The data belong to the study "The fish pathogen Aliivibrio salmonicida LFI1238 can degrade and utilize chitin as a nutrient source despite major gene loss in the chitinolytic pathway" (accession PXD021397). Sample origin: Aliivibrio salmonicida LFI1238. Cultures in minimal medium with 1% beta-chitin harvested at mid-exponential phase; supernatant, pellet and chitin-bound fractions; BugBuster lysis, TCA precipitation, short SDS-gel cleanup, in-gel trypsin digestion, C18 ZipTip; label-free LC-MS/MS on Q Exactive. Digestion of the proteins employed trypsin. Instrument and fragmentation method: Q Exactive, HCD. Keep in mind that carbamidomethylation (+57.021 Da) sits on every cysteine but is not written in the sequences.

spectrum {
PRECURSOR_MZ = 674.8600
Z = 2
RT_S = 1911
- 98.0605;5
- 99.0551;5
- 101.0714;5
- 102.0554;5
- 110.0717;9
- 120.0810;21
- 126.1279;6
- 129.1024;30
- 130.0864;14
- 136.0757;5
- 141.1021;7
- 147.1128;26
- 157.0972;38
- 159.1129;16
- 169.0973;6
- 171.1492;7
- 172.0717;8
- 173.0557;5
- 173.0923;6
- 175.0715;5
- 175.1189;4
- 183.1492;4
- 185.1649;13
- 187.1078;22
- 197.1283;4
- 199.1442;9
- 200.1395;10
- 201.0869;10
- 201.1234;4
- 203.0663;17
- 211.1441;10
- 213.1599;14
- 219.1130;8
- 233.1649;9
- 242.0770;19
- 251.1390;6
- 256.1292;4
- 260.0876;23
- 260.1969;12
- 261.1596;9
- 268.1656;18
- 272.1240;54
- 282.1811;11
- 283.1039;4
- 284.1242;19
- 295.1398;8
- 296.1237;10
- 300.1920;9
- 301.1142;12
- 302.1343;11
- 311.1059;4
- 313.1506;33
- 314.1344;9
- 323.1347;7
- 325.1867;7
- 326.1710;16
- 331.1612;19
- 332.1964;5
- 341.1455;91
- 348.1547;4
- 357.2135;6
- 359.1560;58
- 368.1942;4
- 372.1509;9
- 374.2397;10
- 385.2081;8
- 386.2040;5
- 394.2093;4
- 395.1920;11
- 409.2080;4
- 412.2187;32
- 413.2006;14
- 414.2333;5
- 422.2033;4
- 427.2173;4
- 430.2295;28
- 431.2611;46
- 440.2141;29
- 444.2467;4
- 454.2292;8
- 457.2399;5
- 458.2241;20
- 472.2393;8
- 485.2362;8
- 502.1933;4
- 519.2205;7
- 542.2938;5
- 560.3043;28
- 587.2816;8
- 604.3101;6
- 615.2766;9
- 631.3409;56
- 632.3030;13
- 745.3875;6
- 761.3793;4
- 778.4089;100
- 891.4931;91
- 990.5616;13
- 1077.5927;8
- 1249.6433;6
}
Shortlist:
* VGDSVIFAEGNIK (very strong)
Mods: none
Theoretical neutral mass: 1347.7034 Da
Backbone bonds with an ion: 12 of 12
Residues whose order the peaks leave open: none
Peak assignments: y1+ at 147.1128 | y2+ at 260.1969 | y3+ at 374.2397 | y4+ at 431.2611 | y5+ at 560.3043 | y6+ at 631.3409 | y7+ at 778.4089 | y8+ at 891.4931 | y9+ at 990.5616 | y10+ at 1077.5927 | y12+ at 1249.6433 | b2+ at 157.0972 | b3+ at 272.1240 | b4+ at 359.1560 | b5+ at 458.2241 | y1-NH3+ at 130.0864 | y3-NH3+ at 357.2135 | y4-NH3+ at 414.2333 | y5-H2O+ at 542.2938 | y7-NH3+ at 761.3793 | b4-H2O+ at 341.1455 | b5-H2O+ at 440.2141 | a2+ at 129.1024 | a4+ at 331.1612 | a5+ at 430.2295 | internal SV-CO at 159.1129 | internal SV-H2O at 169.0973 | internal GN at 172.0717 | internal GD at 173.0557 | internal AE-CO at 173.0923 | internal DS-CO at 175.0715 | internal VI-CO at 185.1649 | internal SV at 187.1078 | internal AE at 201.0869 | internal DS at 203.0663 | internal VI at 213.1599 | internal FA at 219.1130 | internal IF-CO at 233.1649 | internal GDS-H2O at 242.0770 | internal GDS at 260.0876 | internal IF at 261.1596 | internal SVI-H2O at 282.1811 | internal EGN-H2O at 283.1039 | internal DSV-H2O at 284.1242 | internal SVI at 300.1920 | internal EGN at 301.1142 | internal DSV at 302.1343 | internal IFA at 332.1964 | internal FAE at 348.1547 | internal AEGN at 372.1509 | immonium E at 102.0554 | immonium F at 120.0810